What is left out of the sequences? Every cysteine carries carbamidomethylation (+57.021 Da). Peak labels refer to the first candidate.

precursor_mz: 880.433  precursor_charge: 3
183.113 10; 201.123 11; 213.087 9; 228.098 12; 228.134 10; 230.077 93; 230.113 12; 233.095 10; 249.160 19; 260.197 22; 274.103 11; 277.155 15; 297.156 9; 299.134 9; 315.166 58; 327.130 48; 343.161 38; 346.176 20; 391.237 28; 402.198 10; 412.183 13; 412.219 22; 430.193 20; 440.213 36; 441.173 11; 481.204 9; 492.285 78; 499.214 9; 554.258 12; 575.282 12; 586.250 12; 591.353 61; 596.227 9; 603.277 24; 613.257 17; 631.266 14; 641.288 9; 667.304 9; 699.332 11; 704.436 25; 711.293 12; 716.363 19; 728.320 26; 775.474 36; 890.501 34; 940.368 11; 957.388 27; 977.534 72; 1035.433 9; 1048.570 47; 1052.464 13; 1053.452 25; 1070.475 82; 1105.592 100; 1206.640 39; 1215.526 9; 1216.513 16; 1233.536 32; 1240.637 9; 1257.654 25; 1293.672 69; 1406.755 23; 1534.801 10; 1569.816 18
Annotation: {"y2+ +LK": 260.197, "y3+ +M": 391.237, "y4+ +T": 492.285, "y5+ +V": 591.353, "y6+ +I": 704.436, "y7+ +A": 775.474, "y8+ +D": 890.501, "y9+ +S": 977.534, "y10+ +A": 1048.570, "y11+ +G": 1105.592, "y12+ +T": 1206.640, "y13+ +S": 1293.672, "y14+ +L": 1406.755, "y15+ +Y": 1569.816, "b3+ +DGG": 230.077, "b4+ +I": 343.161, "b5+ +S": 430.193, "b7+ +SN": 631.266, "b8+ +P": 728.320, "b10+ +DN": 957.388, "b11+ +I": 1070.475, "b12+ +Y": 1233.536, "b5-H2O+": 412.183, "b6-H2O+": 499.214, "b7-H2O+": 613.257, "b8-NH3+": 711.293, "b10-NH3+": 940.368, "b11-H2O+": 1052.464, "b11-NH3+": 1053.452, "b12-H2O+": 1215.526, "b12-NH3+": 1216.513, "a4+": 315.166, "a5+": 402.198, "a7+": 603.277, "int. IS-H2O": 183.113, "int. IS": 201.123, "int. PD": 213.087, "int. NI": 228.134, "int. TGA": 230.113, "int. TM": 233.095, "int. IY-CO": 249.160, "int. ASD": 274.103, "int. IY": 277.155, "int. SNP": 299.134, "int. NPD": 327.130, "int. TML": 346.176, "int. PDNI": 440.213, "int. NPDN": 441.173, "int. PDNIYL": 716.363}
Putative peptide: DGGISSNPDNIYLSTGASDAIVTMLK
Probability correct: 0.99
Calculated monoisotopic mass: 2638.2796 Da
Share of listed intensity explained: 89%
Neutral mass: 2638.277 Da
Residues whose order the peaks leave open: D1-G3, S6-N7, D9-N10, L25-K26

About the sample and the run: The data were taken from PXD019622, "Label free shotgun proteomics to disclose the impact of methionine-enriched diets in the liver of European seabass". Species: Dicentrarchus labrax. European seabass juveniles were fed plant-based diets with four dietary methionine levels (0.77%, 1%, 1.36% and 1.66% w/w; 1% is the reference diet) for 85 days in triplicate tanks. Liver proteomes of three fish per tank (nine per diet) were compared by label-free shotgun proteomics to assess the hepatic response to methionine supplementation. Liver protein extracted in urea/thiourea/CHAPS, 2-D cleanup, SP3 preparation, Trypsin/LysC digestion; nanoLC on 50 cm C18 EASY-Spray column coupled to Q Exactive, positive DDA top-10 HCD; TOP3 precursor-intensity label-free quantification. Recorded for this sample: material: liver; time: 85 days of feeding. The protease used was trypsin. The peptides were measured on Q Exactive.